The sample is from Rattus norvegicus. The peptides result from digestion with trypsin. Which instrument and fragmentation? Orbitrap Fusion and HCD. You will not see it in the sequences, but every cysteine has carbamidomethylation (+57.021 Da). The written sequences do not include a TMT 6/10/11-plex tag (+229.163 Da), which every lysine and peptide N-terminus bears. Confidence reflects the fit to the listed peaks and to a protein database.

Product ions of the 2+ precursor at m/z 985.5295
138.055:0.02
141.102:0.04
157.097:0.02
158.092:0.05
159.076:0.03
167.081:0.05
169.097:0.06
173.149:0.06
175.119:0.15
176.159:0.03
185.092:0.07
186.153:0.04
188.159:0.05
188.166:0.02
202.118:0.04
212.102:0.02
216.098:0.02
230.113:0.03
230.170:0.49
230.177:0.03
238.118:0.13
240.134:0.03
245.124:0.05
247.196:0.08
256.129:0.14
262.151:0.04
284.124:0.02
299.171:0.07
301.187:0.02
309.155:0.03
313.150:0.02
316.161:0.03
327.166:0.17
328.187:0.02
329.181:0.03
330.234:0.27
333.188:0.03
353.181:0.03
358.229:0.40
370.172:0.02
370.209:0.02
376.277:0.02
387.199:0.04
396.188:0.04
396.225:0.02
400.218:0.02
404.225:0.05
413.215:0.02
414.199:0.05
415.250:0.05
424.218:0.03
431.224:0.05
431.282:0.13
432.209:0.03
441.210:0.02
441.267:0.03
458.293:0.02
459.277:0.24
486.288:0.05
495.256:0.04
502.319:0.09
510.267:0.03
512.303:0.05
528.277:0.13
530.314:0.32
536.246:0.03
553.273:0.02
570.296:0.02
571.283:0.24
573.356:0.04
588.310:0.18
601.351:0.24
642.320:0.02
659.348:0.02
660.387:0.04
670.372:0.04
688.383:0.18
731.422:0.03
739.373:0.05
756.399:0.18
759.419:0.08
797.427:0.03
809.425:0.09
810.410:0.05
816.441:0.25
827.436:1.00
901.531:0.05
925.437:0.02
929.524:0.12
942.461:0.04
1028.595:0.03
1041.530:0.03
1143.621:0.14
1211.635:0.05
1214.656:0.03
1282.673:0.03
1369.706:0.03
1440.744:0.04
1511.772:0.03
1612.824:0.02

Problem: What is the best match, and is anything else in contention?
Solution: QTAASAGLVDAPAPSAASR
Conf.: confident

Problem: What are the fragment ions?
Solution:
mz,ion
141.10,internal AP-28
157.10,internal PS-28
158.09,y1-17
159.08,internal AS
167.08,internal PS-18
169.10,internal AP
175.12,y1
185.09,internal PS
212.10,internal AAS-18
216.10,internal SAG
230.11,internal AAS
230.17,tag ion
238.12,internal APS-18
240.13,internal APA
245.12,y2-17
256.13,internal APS
262.15,y2
284.12,internal DAP
316.16,y3-17
327.17,internal APSA
328.19,internal LVD
329.18,internal SAGL
330.23,a1
333.19,y3
353.18,internal PAPS
358.23,b1
387.20,y4-17
404.23,y4
414.20,internal PSAAS
424.22,internal PAPSA
431.28,a2
441.27,b2-18
459.28,b2
495.26,internal PAPSAA
502.32,a3
512.30,b3-18
530.31,b3
570.30,y6-18
571.28,y6-17
573.36,a4
588.31,y6
601.35,b4
642.32,y7-17
659.35,y7
660.39,a5
670.37,b5-18
688.38,b5
731.42,a6
739.37,y8-17
756.40,y8
759.42,b6
809.43,y9-18
810.41,y9-17
816.44,b7
827.44,y9
901.53,a8
925.44,y10-17
929.52,b8
942.46,y10
1028.60,b9
1041.53,y11
1143.62,b10
1211.64,y13
1214.66,b11
1282.67,y14
1369.71,y15
1440.74,y16
1511.77,y17
1612.82,y18

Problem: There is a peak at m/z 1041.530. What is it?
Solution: Peak m/z 1041.530 -> y11: the last 11 residues (VDAPAPSAASR), charge 1+.

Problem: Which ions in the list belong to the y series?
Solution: y1, y2, y3, y4, y6, y7, y8, y9, y10, y11, y13, y14, y15, y16, y17 and y18.

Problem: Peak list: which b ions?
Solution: b1, b2, b3, b4, b5, b6, b7, b8, b9, b10 and b11.

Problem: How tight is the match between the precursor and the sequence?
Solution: The deviation from the calculated m/z of 985.5289 is +0.7 ppm.